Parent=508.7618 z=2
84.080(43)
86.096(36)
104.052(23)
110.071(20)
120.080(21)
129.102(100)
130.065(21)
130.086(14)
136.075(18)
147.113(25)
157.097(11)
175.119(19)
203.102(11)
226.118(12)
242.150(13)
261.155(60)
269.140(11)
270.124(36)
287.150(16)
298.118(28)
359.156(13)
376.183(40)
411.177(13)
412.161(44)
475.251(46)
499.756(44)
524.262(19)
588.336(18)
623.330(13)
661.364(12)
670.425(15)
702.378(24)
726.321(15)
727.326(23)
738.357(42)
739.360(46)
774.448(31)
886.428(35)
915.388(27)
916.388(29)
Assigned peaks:
mz,ion
147.11,y1
261.16,y2
376.18,y3
475.25,y4
588.34,y5
702.38,y6
129.10,y1-H2O
130.09,y1-NH3
359.16,y3-NH3
298.12,b2-NH3
411.18,b3-H2O
412.16,b3-NH3
524.26,b4-H2O
623.33,b5-H2O
738.36,b6-H2O
287.15,a2
499.76,parent-H2O++
84.08,imm(K-NH3)
86.10,imm(L/I)
Likeliest peptide: QWNLVDNK
Match confidence: 0.99
Formula: C45H69N13O14
Calculated mass: 1015.5087 Da
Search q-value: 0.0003

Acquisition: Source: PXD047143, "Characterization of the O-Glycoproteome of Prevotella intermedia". The sample derives from Prevotella intermedia ATCC 25611 = DSM 20706. The sample: strain: ATCC 25611. The digestion used trypsin. The spectra were recorded on Orbitrap Fusion Lumos.